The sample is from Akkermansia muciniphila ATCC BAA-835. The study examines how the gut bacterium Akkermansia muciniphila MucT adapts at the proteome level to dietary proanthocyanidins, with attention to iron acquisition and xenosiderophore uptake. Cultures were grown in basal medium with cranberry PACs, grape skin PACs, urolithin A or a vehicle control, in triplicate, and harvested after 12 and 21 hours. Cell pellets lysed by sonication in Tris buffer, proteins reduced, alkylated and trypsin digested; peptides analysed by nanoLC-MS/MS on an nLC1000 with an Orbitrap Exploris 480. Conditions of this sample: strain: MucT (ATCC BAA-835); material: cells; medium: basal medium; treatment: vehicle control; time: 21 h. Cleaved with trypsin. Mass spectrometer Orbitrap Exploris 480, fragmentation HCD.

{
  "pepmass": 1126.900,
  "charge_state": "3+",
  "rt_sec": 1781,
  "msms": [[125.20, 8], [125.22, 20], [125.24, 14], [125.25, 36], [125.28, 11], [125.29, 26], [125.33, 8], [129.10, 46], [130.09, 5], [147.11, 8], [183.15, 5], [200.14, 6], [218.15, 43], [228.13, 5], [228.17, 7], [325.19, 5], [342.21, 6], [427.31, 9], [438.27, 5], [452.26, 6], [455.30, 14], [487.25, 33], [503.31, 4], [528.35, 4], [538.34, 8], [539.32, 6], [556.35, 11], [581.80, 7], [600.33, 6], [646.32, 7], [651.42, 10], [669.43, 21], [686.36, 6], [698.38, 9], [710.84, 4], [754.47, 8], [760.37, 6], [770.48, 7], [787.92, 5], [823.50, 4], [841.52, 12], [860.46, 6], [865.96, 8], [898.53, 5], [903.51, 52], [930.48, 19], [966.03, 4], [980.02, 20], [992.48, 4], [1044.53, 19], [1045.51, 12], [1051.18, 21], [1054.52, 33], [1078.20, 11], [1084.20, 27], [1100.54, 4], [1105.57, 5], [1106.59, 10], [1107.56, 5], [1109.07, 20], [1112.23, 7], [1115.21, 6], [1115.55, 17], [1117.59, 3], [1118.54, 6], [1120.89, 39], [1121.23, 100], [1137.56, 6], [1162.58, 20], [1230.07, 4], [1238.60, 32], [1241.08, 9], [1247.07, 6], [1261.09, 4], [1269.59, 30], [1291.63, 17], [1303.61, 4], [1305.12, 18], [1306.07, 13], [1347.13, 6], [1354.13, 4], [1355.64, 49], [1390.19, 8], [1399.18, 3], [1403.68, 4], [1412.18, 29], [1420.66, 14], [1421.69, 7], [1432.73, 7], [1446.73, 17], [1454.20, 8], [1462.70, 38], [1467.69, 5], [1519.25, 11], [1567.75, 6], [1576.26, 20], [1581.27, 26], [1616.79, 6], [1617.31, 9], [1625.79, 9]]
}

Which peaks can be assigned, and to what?
y1-H2O 129.10
y1-NH3 130.09
y1 147.11
y2-H2O 200.14
y2 218.15
internal-NL 228.13
b2 228.17
b3-NH3 325.19
b3 342.21
a4 427.31
b4-NH3 438.27
y8++ 452.26
b4 455.30
y5 487.25
a5 528.35
b5-H2O 538.34
b5-NH3 539.32
b5 556.35
y11++ 581.80
y6 600.33
y12++ 646.32
b6-H2O 651.42
b6 669.43
b13++ 698.38
y13++ 710.84
y14++ 760.37
b7 770.48
b8-H2O 823.50
b8 841.52
b16++ 865.96
b9 898.53
y8 903.51
b17++ 930.48
b18++ 980.02
y18++ 992.48
b19++ 1044.53
y29+++ 1051.18
y30+++ 1084.20
b20-NH3++ 1100.54
y10 1105.57
b20++ 1109.07
precursor-H2O+++ 1120.89
precursor-NH3+++ 1121.23
b21++ 1137.56
y11 1162.58
b23-NH3++ 1230.07
b23++ 1238.60
y22++ 1241.08
y23-NH3++ 1261.09
y23++ 1269.59
y12 1291.63
b24-NH3++ 1303.61
y24++ 1305.12
y25-NH3++ 1347.13
y25++ 1355.64
b25++ 1390.19
y26-NH3++ 1403.68
y26++ 1412.18
y13 1420.66
b26++ 1446.73
y27-NH3++ 1454.20
y27++ 1462.70
y28++ 1519.25
y29-NH3++ 1567.75
y29++ 1576.26
b29++ 1581.27
b30++ 1616.79
y30-NH3++ 1617.31
y30++ 1625.79

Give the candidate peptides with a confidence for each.
KVNLTITAGPERDTSFEVEEGSDFRIPGDAK
Assignment confidence: 99%